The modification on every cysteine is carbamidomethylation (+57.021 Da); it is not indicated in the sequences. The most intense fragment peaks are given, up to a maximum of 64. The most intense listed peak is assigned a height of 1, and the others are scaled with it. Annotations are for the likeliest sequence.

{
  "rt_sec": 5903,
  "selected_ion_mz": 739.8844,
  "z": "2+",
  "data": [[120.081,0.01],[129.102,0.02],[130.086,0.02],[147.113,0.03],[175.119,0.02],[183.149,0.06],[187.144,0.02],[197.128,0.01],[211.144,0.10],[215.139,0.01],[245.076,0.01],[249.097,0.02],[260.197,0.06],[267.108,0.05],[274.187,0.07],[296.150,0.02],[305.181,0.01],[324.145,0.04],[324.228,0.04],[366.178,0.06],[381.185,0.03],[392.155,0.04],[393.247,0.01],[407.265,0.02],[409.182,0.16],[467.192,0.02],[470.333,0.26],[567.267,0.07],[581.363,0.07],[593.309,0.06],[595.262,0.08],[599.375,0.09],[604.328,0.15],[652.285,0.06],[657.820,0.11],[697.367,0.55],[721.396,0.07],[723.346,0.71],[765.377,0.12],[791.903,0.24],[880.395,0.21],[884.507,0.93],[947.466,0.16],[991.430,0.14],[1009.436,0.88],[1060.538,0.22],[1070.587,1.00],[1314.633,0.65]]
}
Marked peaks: {"147.113": "y1 +K", "260.197": "y2 +L", "470.333": "y4 +PL", "599.375": "y5 +E", "884.507": "y8 +GLD", "1070.587": "y9 +W", "604.328": "y10(2+) +H", "409.182": "b3 +(+43.01)-VEH", "595.262": "b4 +W", "652.285": "b5 +G", "880.395": "b7 +LD", "1009.436": "b8 +E", "129.102": "y1-H2O", "130.086": "y1-NH3", "581.363": "y5-H2O", "991.430": "b8-H2O", "381.185": "a3", "567.267": "a4", "183.149": "int. PL-CO", "211.144": "int. PL", "245.076": "int. DE", "249.097": "int. EH-H2O", "267.108": "int. EH", "296.150": "int. HW-CO", "324.145": "int. HW", "324.228": "int. PLL"}
Putative IDs:
- (+43.01)-VEHWGLDEPLLK: 80%

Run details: The sample derives from Homo sapiens. Sample details: clinical group: ovarian cancer metastasis; extract: ECM enrichment, urea solubilization, trypsin digest. Protein digestion was performed with trypsin. Instrument used: Q Exactive.